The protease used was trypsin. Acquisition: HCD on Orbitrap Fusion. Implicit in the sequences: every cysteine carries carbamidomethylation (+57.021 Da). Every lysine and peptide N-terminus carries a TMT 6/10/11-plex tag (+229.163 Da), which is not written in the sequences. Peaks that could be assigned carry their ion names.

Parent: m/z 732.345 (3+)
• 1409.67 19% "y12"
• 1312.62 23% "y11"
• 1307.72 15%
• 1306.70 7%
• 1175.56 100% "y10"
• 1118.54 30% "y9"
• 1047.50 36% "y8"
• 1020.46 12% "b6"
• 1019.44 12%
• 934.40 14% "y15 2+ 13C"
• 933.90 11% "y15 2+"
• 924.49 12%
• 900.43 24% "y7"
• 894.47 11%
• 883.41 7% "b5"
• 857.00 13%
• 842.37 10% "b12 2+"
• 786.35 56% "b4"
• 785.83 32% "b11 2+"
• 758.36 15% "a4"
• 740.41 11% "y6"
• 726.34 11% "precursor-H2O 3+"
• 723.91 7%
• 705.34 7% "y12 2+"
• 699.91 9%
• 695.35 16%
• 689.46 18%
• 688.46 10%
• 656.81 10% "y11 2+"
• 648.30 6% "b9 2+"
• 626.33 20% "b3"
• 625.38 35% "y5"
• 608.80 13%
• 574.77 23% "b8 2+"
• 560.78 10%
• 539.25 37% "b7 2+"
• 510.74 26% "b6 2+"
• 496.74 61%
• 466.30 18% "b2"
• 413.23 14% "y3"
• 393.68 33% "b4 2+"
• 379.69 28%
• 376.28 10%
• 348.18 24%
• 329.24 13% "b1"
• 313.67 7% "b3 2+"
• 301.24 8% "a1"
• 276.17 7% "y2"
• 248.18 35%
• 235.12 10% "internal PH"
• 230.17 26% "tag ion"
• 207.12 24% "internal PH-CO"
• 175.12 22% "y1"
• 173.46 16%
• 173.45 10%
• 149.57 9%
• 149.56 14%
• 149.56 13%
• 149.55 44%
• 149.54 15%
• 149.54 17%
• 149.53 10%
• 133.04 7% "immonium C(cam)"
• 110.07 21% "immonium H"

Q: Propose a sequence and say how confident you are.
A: VHCCPHGAFCDLVHTR, 0.99